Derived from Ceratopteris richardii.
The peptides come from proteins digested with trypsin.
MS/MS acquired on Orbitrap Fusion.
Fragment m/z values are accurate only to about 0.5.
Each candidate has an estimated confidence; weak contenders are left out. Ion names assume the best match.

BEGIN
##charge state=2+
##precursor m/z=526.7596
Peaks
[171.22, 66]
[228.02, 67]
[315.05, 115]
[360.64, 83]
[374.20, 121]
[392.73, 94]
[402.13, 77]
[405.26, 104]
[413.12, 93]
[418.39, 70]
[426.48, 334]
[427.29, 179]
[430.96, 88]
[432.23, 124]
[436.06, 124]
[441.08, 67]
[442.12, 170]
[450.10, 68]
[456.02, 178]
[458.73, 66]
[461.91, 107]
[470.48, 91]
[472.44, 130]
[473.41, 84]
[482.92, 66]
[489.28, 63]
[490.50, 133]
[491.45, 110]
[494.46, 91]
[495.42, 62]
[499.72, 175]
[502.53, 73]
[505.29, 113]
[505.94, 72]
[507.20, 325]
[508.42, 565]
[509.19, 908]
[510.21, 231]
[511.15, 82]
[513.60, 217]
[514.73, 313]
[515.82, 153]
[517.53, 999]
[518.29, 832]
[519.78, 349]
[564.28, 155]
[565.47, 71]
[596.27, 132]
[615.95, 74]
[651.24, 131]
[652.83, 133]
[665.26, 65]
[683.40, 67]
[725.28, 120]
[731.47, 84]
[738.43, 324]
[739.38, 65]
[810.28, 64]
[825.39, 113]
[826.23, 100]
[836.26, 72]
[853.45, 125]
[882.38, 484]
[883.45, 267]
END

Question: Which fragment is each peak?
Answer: {"b2": 171.22, "b3": 228.02, "b4": 315.05, "a5": 374.20, "b5": 402.13, "y3": 436.06, "y4": 507.20, "p-H2O^2": 517.53, "y5": 564.28, "y5 isotope": 565.47, "y6": 651.24, "y7": 738.43, "y7 isotope": 739.38, "y8": 825.39, "y9": 882.38, "y9 isotope": 883.45}

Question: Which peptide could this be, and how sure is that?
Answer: AVGSSSGANFR
P(correct): 0.99
Other contenders: none